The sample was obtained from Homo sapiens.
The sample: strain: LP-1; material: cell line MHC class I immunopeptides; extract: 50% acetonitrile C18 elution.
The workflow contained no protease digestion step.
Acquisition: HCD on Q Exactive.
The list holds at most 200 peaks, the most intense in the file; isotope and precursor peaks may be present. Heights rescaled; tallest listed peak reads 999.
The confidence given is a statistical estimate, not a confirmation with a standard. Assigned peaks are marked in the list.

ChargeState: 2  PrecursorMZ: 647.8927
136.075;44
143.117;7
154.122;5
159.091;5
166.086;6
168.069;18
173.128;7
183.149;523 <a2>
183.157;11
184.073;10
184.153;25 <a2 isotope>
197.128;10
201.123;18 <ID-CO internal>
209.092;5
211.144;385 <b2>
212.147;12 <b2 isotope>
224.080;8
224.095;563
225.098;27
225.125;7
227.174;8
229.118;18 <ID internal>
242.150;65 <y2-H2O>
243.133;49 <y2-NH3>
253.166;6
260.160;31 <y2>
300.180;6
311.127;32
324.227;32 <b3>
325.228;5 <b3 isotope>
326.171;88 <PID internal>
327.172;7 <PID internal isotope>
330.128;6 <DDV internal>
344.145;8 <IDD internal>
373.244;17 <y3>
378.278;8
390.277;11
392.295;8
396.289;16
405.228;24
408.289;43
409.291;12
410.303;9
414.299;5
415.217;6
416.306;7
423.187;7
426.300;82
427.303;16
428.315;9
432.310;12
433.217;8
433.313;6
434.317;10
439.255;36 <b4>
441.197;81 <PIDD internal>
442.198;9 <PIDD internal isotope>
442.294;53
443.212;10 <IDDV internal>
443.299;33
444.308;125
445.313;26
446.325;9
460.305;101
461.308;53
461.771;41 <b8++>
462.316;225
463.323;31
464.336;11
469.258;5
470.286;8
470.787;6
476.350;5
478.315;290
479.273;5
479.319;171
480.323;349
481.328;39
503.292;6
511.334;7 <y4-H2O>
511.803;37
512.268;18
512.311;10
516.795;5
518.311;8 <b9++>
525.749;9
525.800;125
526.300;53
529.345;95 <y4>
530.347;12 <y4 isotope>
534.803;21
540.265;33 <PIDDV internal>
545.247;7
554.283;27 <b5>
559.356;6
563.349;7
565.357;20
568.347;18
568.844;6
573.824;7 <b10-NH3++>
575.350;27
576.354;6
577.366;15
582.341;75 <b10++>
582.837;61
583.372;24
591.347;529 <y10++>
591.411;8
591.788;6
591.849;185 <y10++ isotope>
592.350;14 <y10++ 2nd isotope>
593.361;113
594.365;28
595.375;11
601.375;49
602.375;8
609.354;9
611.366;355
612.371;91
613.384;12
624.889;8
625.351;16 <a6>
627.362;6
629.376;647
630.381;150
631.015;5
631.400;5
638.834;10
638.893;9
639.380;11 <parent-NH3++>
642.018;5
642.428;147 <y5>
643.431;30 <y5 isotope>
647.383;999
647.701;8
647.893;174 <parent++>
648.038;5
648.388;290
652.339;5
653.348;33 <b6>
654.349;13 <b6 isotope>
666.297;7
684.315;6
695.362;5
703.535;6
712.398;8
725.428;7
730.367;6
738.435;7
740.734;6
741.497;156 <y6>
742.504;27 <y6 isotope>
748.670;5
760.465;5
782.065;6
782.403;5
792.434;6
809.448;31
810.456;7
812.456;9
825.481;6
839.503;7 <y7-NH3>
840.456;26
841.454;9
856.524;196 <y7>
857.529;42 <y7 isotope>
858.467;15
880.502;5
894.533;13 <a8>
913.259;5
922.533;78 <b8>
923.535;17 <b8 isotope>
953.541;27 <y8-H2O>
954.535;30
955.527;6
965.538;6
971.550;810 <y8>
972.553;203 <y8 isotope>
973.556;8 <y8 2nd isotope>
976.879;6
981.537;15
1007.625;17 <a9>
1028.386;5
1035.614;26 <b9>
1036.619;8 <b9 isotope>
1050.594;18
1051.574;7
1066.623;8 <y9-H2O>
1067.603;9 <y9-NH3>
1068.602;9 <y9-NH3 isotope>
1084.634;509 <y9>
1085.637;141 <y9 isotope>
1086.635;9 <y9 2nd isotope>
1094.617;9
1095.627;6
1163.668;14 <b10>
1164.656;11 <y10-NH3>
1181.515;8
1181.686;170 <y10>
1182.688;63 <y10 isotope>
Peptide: LPIDDVLRIQL (very high)
Elemental formula: C59H103N15O17 | Monoisotopic mass: 1293.7656 Da | Mass error: +4.0 ppm | Matched intensity: 47% | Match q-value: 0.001 | Order taken from the database: none